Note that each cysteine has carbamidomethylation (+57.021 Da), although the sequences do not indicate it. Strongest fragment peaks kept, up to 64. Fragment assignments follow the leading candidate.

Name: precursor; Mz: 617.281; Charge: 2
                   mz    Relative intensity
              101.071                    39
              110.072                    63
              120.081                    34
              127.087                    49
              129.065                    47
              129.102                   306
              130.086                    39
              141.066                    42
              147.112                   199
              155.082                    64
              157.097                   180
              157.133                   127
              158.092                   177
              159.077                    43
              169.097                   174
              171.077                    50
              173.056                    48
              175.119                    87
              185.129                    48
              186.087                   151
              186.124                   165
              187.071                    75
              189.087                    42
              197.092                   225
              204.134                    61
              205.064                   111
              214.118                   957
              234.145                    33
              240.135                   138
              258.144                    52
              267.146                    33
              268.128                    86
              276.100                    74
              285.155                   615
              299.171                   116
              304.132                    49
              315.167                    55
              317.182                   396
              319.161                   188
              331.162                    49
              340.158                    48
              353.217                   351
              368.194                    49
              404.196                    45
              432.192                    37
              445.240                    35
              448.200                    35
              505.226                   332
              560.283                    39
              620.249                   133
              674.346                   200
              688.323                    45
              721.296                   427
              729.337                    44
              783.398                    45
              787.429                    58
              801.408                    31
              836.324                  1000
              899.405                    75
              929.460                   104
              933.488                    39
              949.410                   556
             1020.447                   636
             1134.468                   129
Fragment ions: 147.112: y1+, 319.161: y3+, 448.200: y4+, 505.226: y5+, 620.249: y6+, 721.296: y7+, 836.324: y8+, 949.410: y9+, 1020.447: y10+, 214.118: b2+, 285.155: b3+, 729.337: b7+, 129.102: y1-H2O+, 130.086: y1-NH3+, 197.092: b2-NH3+, 267.146: b3-H2O+, 268.128: b3-NH3+, 186.124: a2+, 157.133: int. AL-CO, 158.092: int. NA-CO, 159.077: int. GE-CO, 173.056: int. DG, 185.129: int. AL, 186.087: int. NA, 187.071: int. GE, 299.171: int. NAL
Candidate sequences:
1. VNALDTDGEGDK	high, 99%
Formula: C49H80N14O23
Bonds covered: 9 of 11
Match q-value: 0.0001
Order not shown by the fragments: V1-N2, G10-D11

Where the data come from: Source organism: Danio rerio. Sample details: material: larval heads. Enzymatic digestion was performed using trypsin. Run on Q Exactive. Charge deconvolution was applied to those fragments whose charge was readable.